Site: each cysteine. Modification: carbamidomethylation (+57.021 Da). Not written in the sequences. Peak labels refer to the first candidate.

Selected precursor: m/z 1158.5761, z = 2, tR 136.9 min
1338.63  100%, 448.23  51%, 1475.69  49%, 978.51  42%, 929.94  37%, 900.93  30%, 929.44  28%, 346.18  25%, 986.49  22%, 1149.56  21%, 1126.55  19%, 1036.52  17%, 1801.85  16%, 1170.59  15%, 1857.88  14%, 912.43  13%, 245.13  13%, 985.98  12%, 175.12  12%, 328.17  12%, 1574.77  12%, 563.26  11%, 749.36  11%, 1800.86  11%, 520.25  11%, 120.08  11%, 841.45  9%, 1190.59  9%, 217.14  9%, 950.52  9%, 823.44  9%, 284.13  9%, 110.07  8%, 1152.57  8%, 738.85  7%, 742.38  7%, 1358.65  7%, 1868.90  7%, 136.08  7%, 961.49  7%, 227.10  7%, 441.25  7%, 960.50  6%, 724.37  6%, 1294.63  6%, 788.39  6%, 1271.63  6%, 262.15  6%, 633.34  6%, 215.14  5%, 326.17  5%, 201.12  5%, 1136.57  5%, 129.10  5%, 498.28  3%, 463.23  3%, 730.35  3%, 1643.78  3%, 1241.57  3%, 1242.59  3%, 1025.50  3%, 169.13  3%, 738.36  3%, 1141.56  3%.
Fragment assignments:
- 175.12: y1+ +R
- 262.15: y2+ +S
- 448.23: y3+ +W
- 563.26: y4+ +D
- 749.36: y6+ +SV
- 912.43: y7+ +Y
- 1025.50: y8+ +I
- 1126.55: y9+ +T
- 1241.57: y10+ +D
- 1338.63: y11+ +P
- 1475.69: y12+ +H
- 738.36: y12++
- 1574.77: y13+ +V
- 1800.86: y15+ +PE
- 900.93: y15++
- 1857.88: y16+ +G
- 929.44: y16++
- 985.98: y17++ +L
- 1036.52: y18++ +T
- 245.13: b2+ +ML
- 346.18: b3+ +T
- 742.38: b7+
- 841.45: b8+ +V
- 978.51: b9+ +H
- 1190.59: b11+ +PD
- 1868.90: b17+
- 328.17: b3-H2O+
- 441.25: b4-H2O+
- 498.28: b5-H2O+
- 724.37: b7-H2O+
- 823.44: b8-H2O+
- 960.50: b9-H2O+
- 217.14: a2+
- 950.52: a9+
- 1149.56: parent-H2O++
- 215.14: internal LT
- 227.10: internal PE
- 284.13: internal GPE
- 326.17: internal PEV
- 463.23: internal PEVH
- 110.07: immonium H
- 136.08: immonium Y
- 929.94: y16++ M+1
- 986.49: y17++ M+1
- 1801.85: y15+ M+1
Best candidate: MLTLGPEVHPDTIYSVDWSR [0.99]
Calculated monoisotopic mass: 2315.1256 Da
Precursor error: +5.2 ppm
Explained intensity: 86%
Bond coverage: 16 of 19
Species: Homo sapiens
Observed mass: 2315.138 Da
Residues whose order the peaks leave open: M1-L2, P6-E7, S15-V16

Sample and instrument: Species sampled: Homo sapiens. Sample conditions: material: formalin-fixed paraffin-embedded tumor tissue; clinical group: diffuse large B-cell lymphoma; mixed: patient tumor and super-SILAC cell line standard; extract: tryptic peptides, strong anion exchange fractionation. Fragmentation type: HCD.